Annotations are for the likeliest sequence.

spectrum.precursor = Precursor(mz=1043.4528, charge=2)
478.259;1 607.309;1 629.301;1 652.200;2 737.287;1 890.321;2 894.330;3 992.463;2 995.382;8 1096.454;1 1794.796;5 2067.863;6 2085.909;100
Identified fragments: 607.31 y5, 992.46 y9, 894.33 b7, 995.38 b8 +T, 2085.91 prec
Sequence: YELDDEETVAENAEIMSK
Estimated confidence: weak, 60%

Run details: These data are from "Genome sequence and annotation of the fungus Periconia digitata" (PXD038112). The analysed material came from Periconia digitata. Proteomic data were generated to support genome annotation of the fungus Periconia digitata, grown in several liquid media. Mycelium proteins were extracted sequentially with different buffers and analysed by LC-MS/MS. Sample conditions: strain: Y3 (CNCM I-4278); material: mycelium. Enzymatic digestion was performed using trypsin. The instrument was timsTOF Pro.